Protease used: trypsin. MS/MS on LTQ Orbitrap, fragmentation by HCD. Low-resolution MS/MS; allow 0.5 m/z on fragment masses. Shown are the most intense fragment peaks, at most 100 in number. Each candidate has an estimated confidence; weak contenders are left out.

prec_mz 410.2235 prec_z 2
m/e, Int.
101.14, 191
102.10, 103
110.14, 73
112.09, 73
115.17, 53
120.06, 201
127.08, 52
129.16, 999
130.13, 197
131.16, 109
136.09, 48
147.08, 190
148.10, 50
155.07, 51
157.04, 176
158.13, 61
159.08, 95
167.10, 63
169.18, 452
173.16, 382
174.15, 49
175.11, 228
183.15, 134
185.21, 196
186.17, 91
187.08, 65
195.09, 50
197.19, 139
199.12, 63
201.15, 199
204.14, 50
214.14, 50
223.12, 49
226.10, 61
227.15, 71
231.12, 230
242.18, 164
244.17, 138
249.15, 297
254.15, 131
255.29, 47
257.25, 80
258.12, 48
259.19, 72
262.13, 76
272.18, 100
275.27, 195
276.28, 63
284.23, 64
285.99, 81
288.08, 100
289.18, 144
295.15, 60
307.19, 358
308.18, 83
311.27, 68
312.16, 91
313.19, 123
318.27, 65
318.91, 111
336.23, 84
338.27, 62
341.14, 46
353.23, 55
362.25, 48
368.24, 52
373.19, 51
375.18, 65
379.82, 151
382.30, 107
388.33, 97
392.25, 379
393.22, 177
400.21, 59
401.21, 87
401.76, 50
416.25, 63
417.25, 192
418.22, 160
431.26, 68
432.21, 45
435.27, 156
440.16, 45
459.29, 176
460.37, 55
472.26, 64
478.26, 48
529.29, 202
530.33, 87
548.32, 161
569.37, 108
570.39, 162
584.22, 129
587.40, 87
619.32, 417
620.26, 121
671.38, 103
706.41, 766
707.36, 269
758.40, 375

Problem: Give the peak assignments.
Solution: 129.16 = y1-H2O | 147.08 = y1 | 173.16 = a2 | 183.15 = b2-H2O | 201.15 = b2 | 244.17 = a3 | 254.15 = b3-H2O | 272.18 = b3 | 289.18 = y2-H2O | 307.19 = y2 | 401.21 = prec-H2O++ | 417.25 = y3-H2O | 435.27 = y3 | 548.32 = y4 | 619.32 = y5 | 620.26 = y5 iso1 | 706.41 = y6 | 707.36 = y6 iso1

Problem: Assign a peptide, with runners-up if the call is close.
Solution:
- ISALQC[Carbamidomethyl]K - very strong, 99%